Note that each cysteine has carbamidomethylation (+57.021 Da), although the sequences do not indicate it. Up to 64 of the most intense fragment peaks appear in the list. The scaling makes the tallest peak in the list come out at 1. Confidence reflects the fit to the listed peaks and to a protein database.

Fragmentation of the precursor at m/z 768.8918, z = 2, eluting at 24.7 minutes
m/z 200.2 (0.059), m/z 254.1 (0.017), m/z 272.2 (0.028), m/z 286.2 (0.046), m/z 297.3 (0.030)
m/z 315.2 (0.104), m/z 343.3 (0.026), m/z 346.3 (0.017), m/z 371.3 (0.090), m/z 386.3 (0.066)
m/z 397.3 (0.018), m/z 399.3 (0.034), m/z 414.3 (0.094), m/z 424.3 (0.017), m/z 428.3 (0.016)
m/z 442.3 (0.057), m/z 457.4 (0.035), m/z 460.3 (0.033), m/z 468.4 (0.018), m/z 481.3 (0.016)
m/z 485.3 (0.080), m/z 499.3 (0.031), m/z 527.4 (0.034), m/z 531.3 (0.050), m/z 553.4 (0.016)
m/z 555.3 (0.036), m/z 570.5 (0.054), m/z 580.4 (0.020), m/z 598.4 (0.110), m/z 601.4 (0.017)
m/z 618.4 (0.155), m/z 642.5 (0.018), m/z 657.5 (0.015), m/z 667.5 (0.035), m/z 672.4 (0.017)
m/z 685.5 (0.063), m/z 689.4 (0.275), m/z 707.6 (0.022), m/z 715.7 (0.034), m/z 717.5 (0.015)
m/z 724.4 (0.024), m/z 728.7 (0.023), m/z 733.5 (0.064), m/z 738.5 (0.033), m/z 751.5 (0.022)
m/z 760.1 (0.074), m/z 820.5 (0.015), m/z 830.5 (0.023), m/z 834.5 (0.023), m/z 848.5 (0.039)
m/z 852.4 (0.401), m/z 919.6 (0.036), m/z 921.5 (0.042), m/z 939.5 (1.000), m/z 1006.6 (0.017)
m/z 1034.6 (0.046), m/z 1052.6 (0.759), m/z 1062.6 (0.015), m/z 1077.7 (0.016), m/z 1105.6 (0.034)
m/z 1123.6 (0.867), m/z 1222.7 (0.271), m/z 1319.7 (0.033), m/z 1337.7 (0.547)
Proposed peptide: AKDVALSYASANGGGR - 0.99
Elemental formula: C64H105N21O23; Monoisotopic mass: 1535.7692 Da; Precursor mass error: -0.1 ppm; Cleavages seen: 12 of 15; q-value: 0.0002; Neutral mass: 1535.769 Da
Matched peaks:
346.3,y4+
460.3,y5+
531.3,y6+
618.4,y7+
689.4,y8+
852.4,y9+
939.5,y10+
1052.6,y11+
1123.6,y12+
1222.7,y13+
1337.7,y14+
733.5,y15++
200.2,b2+
315.2,b3+
414.3,b4+
485.3,b5+
598.4,b6+
685.5,b7+
848.5,b8+
919.6,b9+
1006.6,b10+
272.2,y3-NH3+
442.3,y5-H2O+
834.5,y9-H2O+
921.5,y10-H2O+
1034.6,y11-H2O+
1105.6,y12-H2O+
1319.7,y14-H2O+
724.4,y15-H2O++
297.3,b3-H2O+
397.3,b4-NH3+
580.4,b6-H2O+
667.5,b7-H2O+
830.5,b8-H2O+
386.3,a4+
457.4,a5+
570.5,a6+
760.1,precursor-H2O++

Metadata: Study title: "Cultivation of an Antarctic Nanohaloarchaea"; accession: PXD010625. The proteins were cleaved with trypsin. Analysis was carried out on Orbitrap Fusion Lumos. Low-resolution MS/MS; allow 0.5 m/z on fragment masses.